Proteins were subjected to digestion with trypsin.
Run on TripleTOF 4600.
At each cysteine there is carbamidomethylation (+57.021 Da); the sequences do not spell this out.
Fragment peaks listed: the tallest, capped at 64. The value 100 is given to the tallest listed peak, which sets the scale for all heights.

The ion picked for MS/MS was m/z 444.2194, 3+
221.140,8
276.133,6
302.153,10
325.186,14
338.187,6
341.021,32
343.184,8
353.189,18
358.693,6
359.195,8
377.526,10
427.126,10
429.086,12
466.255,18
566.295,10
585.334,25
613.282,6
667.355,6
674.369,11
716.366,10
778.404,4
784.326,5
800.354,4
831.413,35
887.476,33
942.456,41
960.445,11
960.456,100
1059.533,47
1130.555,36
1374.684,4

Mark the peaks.
302.153,y4^2
338.187,y2
353.189,b4-H2O
358.693,y5^2
377.526,y9^3
831.413,y6
942.456,y7-H2O
960.456,y7
1059.533,y8
1130.555,y9

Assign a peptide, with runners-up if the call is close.
1. EAAVEDLHQYR	confident